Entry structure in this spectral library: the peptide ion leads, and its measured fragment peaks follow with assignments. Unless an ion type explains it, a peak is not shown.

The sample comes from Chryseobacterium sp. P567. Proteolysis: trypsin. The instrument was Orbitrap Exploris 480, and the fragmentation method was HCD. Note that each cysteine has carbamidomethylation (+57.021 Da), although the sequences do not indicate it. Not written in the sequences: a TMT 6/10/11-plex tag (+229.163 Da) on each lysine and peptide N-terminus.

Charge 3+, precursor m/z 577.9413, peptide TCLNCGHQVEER
110.071|100 <immonium H>, 112.087|5 <immonium R-NH3>, 133.043|23 <immonium C(cam)>, 158.092|8 <y1-NH3>, 167.093|11 <GH-CO internal>, 175.119|37 <y1>
195.088|6 <GH internal>, 228.134|4 <LN internal>, 230.170|9 <cleaved tag>, 266.125|5 <HQ internal>, 287.135|4 <y2-NH3>, 304.162|46 <y2>
331.218|8 <b1>, 399.199|18 <y6^2>, 427.710|4 <y7^2>, 433.204|17 <y3>, 463.254|5 <a2>, 491.249|49 <b2>
507.725|7 <y8^2>, 532.273|44 <y4>, 536.748|17 <b7^2>, 572.267|21 <parent-NH3^3>, 576.338|11 <a3>, 592.264|6 <b8-NH3^2>
600.777|25 <b8^2>, 604.333|31 <b3>, 642.321|16 <y5-H2O>, 643.305|22 <y5-NH3>, 650.311|6 <b9^2>, 660.332|66 <y5>
690.381|6 <a4>, 706.321|4 <b10-NH3^2>, 714.833|7 <b10^2>, 718.376|35 <b4>, 797.390|25 <y6>, 850.411|12 <a5>
854.411|28 <y7>, 878.406|18 <b5>, 907.431|5 <a6>, 918.400|8 <b6-NH3>, 935.427|47 <b6>, 1014.443|13 <y8>
1072.487|5 <b7>, 1128.487|11 <y9>
Estimated probability: 99%

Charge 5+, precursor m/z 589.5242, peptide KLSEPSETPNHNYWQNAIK
110.071|21 <immonium H>, 136.076|3 <immonium Y>, 158.092|3 <NA-CO internal>, 159.091|23 <immonium W>, 186.087|3 <NA internal>, 230.170|9 <cleaved tag>
243.108|2 <QN internal>, 245.183|3 <y2^2>, 376.275|100 <y1>, 394.275|3 <b3^2>, 458.797|25 <b4^2>, 489.359|66 <y2>
507.323|4 <b5^2>, 541.834|5 <b6-H2O^2>, 550.839|9 <b6^2>, 560.310|17 <b11^3>, 560.396|14 <y3>, 598.324|61 <b12^3>
615.360|25 <b7^2>, 626.268|3 <PNHNY internal>, 652.678|42 <b13^3>, 656.878|4 <b8-H2O^2>, 657.411|3 <y4-NH3>, 665.884|21 <b8^2>
674.439|15 <y4>, 714.706|11 <b14^3>, 757.386|11 <b15^3>, 771.431|21 <b10^2>, 795.405|5 <b16^3>, 839.960|4 <b11^2>
896.983|4 <b12^2>, 916.585|4 <b4>, 978.515|3 <b13^2>
Estimated probability: 99%

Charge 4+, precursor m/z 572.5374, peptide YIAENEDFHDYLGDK
110.071|49 <immonium H>, 120.081|10 <immonium F>, 136.076|16 <immonium Y>, 145.061|3 <GD-CO internal>, 173.055|4 <GD internal>, 201.087|4 <AE internal>
226.082|6 <EN-H2O internal>, 230.170|28 <cleaved tag>, 244.093|6 <EN internal>, 246.155|5 <y2^2>, 253.093|21 <HD internal>, 285.134|8 <FH internal>
359.119|3 <NED internal>, 365.238|7 <a1>, 376.275|69 <y1>, 393.233|40 <b1>, 400.161|14 <DFH internal>, 416.156|5 <HDY internal>
478.322|9 <a2>, 491.302|27 <y2>, 506.317|63 <b2>, 515.188|7 <DFHD internal>, 538.782|8 <y7^2>, 548.323|100 <y3>
577.354|57 <b3>, 612.317|3 <y8^2>, 661.407|17 <y4>, 666.310|4 <b9-NH3^2>, 669.829|4 <y9^2>, 674.821|6 <b9^2>
678.401|5 <a4>, 706.396|27 <b4>, 723.329|6 <b10-H2O^2>, 723.822|26 <b10-NH3^2>, 725.343|3 <y10-H2O^2>, 732.334|44 <b10^2>
805.352|4 <b11-NH3^2>, 813.865|5 <b11^2>, 820.437|8 <b5>, 824.469|15 <y5>, 939.497|17 <y6>, 949.483|4 <b6>
1047.482|6 <b7-NH3>, 1064.509|16 <b7>, 1076.557|3 <y7>, 1194.551|5 <b8-NH3>, 1211.576|11 <b8>
Estimated probability: 99%

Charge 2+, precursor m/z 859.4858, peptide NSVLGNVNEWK
159.092|4 <immonium W>, 230.170|100 <cleaved tag>, 244.093|6 <NE internal>, 316.218|7 <a1>, 344.213|28 <b1>, 376.276|62 <y1>
403.251|11 <a2>, 413.234|4 <b2-H2O>, 431.245|42 <b2>, 502.319|20 <a3>, 512.304|6 <b3-H2O>, 530.313|49 <b3>
562.355|37 <y2>, 643.396|28 <b4>, 691.399|15 <y3>, 700.420|6 <b5>, 805.440|27 <y4>, 814.461|32 <b6>
850.479|21 <parent-H2O^2>, 850.970|45 <parent-NH3^2>, 885.535|8 <a7>, 904.506|15 <y5>, 913.526|18 <b7>, 1018.554|9 <y6>
1027.577|11 <b8>, 1075.571|37 <y7>, 1128.625|6 <a9>, 1156.610|24 <b9>, 1188.656|30 <y8>, 1287.724|7 <y9>
1314.704|4 <a10>, 1342.692|6 <b10>, 1374.753|12 <y10>
Estimated probability: 99%

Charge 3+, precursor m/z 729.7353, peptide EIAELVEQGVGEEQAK
157.097|5 <GV internal>, 159.076|5 <GE-CO internal>, 186.087|7 <QG internal>, 187.071|15 <GE internal>, 229.118|5 <VE internal>, 230.170|42 <cleaved tag>
240.098|19 <EQ-H2O internal>, 258.108|10 <EQ internal>, 285.155|4 <QGV internal>, 297.119|8 <EQG-H2O internal>, 298.103|5 <GEE-H2O internal>, 315.130|8 <EQG internal>
316.113|5 <GEE internal>, 359.211|8 <b1>, 376.275|59 <y1>, 447.312|56 <y2>, 472.295|12 <b2>, 543.334|12 <b3>
558.345|10 <y3-NH3>, 575.371|28 <y3>, 672.376|73 <b4>, 686.406|10 <y4-H2O>, 704.414|27 <y4>, 757.467|7 <a5>
767.449|4 <b5-H2O>, 785.459|100 <b5>, 833.454|12 <y5>, 872.462|5 <y6-H2O>, 884.527|60 <b6>, 890.476|62 <y6>
989.545|7 <y7>, 1013.569|30 <b7>, 1046.568|14 <y8>, 1141.628|9 <b8>, 1198.646|11 <b9>
Estimated probability: 99%